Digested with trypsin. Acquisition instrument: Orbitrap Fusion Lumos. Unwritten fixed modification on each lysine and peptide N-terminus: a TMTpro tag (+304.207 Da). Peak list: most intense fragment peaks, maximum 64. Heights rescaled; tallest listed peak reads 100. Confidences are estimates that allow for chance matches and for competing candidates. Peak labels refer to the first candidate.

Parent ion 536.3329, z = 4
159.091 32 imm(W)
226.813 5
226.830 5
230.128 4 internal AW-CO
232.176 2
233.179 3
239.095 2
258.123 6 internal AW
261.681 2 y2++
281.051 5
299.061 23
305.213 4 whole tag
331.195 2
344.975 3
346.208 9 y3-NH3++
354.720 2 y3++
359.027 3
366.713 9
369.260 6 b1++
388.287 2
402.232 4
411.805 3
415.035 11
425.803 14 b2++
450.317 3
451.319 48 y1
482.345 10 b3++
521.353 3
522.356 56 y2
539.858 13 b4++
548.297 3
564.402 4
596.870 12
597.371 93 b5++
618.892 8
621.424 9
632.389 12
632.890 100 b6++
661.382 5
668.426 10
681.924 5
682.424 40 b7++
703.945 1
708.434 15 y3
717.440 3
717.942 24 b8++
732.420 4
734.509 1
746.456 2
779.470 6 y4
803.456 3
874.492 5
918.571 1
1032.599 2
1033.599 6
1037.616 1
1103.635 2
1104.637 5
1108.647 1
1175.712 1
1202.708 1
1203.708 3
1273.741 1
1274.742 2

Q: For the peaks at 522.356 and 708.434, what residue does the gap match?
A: For a gap of 186.078, the match is tryptophan (W), with residue mass 186.079.

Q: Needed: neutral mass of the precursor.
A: M = (m/z − 1.00728) × 4 = 2141.302 Da.

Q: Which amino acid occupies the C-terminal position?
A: K (lysine).

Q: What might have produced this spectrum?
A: KLIDDAVAWAK (near certain, 99%)